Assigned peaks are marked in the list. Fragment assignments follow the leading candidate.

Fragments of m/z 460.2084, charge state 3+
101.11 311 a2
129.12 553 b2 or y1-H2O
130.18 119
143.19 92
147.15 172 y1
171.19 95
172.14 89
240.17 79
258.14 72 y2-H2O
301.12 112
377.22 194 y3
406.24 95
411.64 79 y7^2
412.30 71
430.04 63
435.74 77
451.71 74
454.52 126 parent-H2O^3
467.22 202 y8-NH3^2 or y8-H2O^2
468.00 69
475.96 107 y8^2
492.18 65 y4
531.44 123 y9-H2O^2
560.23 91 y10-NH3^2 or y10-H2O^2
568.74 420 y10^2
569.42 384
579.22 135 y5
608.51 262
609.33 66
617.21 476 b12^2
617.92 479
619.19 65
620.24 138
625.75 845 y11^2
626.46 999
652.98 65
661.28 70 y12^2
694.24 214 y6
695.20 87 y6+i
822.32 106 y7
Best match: GANGEQKDSDTEK
Confidence: 99%
Chemical formula: C53H87N17O26
Backbone bonds with an ion: 10 of 12
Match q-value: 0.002
Protein match: Ankyrin repeat domain-containing protein 11 (Ankrd11, E9Q4F7)
Organism: Mus musculus
Cleavage: one end was not made by the enzyme

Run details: Protein cleavage by trypsin. Peptides were fragmented with HCD. Fragment masses are of low resolution, good to about 0.5 m/z.